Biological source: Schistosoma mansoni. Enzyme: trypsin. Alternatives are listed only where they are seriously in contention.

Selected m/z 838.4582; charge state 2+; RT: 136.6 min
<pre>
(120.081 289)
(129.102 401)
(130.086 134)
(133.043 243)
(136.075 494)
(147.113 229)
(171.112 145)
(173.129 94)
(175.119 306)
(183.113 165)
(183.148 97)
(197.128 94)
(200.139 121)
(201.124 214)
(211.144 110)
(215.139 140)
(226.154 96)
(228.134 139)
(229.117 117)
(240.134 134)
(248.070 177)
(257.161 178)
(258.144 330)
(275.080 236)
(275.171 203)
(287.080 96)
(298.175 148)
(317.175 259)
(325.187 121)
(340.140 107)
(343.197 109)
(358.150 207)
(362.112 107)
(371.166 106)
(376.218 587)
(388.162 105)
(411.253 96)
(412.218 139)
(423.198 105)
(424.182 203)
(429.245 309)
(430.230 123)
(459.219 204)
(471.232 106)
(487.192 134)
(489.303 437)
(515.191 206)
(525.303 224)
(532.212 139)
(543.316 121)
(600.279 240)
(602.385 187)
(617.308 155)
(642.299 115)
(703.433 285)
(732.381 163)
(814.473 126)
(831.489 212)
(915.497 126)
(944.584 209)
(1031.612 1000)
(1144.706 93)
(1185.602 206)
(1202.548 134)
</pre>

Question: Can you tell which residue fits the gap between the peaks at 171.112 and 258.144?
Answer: The difference is 87.032, which corresponds to serine (S), residue mass 87.032.

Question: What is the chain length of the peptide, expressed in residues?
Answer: Length: 15 residues.

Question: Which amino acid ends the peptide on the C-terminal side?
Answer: K = lysine.

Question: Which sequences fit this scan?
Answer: LGSC(+57.02)NISLQTLLTQK (high)

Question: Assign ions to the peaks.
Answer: 147.113 (y1); 275.171 (y2); 376.218 (y3); 489.303 (y4); 602.385 (y5); 703.433 (y6); 831.489 (y7); 944.584 (y8); 1031.612 (y9); 171.112 (b2); 258.144 (b3); 532.212 (b5); 129.102 (y1-H2O); 130.086 (y1-NH3); 257.161 (y2-H2O); 814.473 (y7-NH3); 240.134 (b3-H2O); 515.191 (b5-NH3); 325.187 (internal LQT-H2O); 343.197 (internal LQT); 362.112 (internal SC(+57.02)N); 388.162 (internal C(+57.02)NI); 430.230 (internal SLQT); 133.043 (immonium C(cam))

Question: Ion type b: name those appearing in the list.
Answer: b2, b3 and b5.

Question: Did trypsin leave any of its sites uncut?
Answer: Zero missed sites.

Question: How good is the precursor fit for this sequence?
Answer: theoretical_mz=838.4560; error=+2.6 ppm.